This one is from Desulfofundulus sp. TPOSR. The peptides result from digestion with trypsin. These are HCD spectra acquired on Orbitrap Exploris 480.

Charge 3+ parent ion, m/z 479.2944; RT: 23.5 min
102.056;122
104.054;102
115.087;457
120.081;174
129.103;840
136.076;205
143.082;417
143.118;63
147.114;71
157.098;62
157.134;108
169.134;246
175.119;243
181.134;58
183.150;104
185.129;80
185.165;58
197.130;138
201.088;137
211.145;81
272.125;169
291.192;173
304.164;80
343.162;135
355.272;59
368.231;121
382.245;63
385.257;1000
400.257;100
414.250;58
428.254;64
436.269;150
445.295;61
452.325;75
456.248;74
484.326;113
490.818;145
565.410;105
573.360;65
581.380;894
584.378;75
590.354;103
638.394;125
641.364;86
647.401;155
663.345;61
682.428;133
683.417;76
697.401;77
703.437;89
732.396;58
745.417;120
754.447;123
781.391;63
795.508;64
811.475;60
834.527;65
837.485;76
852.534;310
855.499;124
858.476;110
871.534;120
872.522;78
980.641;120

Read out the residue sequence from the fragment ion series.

For the precursor at m/z 479.2944 in charge state 3+, the neutral mass is 1434.861 Da.

y ladder, starting at 19.018 for water plus a proton, read from the C-terminus:
y1 175.119: +156.101 = R
y3 385.257: +210.138 = tentatively L/I + P, order unknown
y4 484.326: +99.069 = V
y5 581.380: +97.054 = P
y6 682.428: +101.048 = T
y7 795.508: +113.080 = L/I
y8 852.534: +57.026 = G
From: last y ion; to: whole peptide (MH+); difference: 583.33 = an open gap

The b ladder begins at 1.007 (a proton) and is read from the N-terminus:
b2 143.082: +142.075 = maybe A + A
b3 272.125: +129.043 = E
b4 343.162: +71.037 = A
b5 456.248: +113.086 = L/I
b7 641.364: +185.116 = tentatively G + K, order unknown
b8 754.447: +113.083 = L/I
b9 855.499: +101.052 = T

Between the cleavages of b 456.248 and y 852.534, by the precursor mass: 128.09 = K

Combined: <142.075>EALKGLTPV<210.138>R. These steps give only the mass of each gap. L is written for L/I.

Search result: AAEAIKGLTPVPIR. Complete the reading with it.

- AA: calculated 142.074, observed 142.075
- PI: calculated 210.137, observed 210.138
The peptide's calculated mass is 1434.856 Da.

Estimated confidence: confident, 99%
Matched peaks:
102.056,imm E
115.087,a2
143.082,b2
157.134,int AI-CO
169.134,int PV-CO
175.119,y1
183.150,int PI-CO
185.129,int AI
197.130,int PV
201.088,int AE
211.145,int PI
272.125,b3
291.192,y5²⁺
343.162,b4
368.231,y3-NH3
385.257,y3
400.257,int KGLT
428.254,b9²⁺
456.248,b5
484.326,y4
490.818,y9²⁺
581.380,y5
638.394,y12-H2O²⁺
641.364,b7
647.401,y12²⁺
682.428,y6
754.447,b8
795.508,y7
834.527,y8-H2O
837.485,b9-H2O
852.534,y8
855.499,b9
Probably mixed in: KILPIPAIEVSKK/3 at m/z 479.31, with y1 147.114, b3 355.272, b4 452.325, b5 565.410, y5 590.354, y6 703.437